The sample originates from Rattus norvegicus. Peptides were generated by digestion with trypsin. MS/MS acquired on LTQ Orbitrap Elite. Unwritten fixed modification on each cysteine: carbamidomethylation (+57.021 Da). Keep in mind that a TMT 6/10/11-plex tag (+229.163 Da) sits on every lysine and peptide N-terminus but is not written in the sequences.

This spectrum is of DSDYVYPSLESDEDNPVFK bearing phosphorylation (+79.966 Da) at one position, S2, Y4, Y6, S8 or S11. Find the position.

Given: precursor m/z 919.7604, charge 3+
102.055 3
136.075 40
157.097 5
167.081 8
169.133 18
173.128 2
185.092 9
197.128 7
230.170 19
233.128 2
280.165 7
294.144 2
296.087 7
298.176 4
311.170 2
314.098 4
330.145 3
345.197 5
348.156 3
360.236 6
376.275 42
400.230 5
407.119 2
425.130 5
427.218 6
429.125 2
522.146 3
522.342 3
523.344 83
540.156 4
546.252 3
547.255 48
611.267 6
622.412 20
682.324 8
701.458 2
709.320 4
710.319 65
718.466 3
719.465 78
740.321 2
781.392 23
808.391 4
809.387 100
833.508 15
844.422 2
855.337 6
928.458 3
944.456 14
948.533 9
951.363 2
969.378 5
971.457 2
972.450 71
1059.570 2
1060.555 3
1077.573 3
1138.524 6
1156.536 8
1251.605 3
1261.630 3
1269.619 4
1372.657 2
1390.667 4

The site is S11, that is, DSDYVYPSLES[Phospho]DEDNPVFK. Agreement with b8+ at 1156.536 and b9+ at 1269.619 is found for S11 but not for S8. The modification must be on S11, not on Y6, to fit b6+ at 972.450, b8+ at 1156.536 and b9+ at 1269.619. Ion evidence (b4+ at 710.319, b5+ at 809.387 and b6+ at 972.450) fits S11, not Y4.

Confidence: 99%
Explained peaks:
  376.28 y1+
  523.34 y2+
  622.41 y3+
  719.47 y4+
  360.24 y4++
  833.51 y5+
  948.53 y6+
  1077.57 y7+
  345.20 b1+
  547.26 b3+
  710.32 b4+
  809.39 b5+
  972.45 b6+
  1156.54 b8+
  1269.62 b9+
  701.46 y4-H2O+
  1059.57 y7-H2O+
  1060.56 y7-NH3+
  1261.63 y9-H3PO4+
  1390.67 y10-H3PO4+
  844.42 y13-H3PO4++
  1138.52 b8-H2O+
  1251.61 b9-H2O+
  682.32 a4+
  781.39 a5+
  944.46 a6+
  157.10 int PS-CO
  167.08 int PS-H2O
  169.13 int PV-CO
  185.09 int PS
  197.13 int PV
  280.17 int PSL-H2O
  298.18 int PSL
  311.17 int NPV
  330.15 int YPS-H2O
  348.16 int YPS
  427.22 int PSLE
  102.06 imm E
  136.08 imm Y
  230.17 tag ion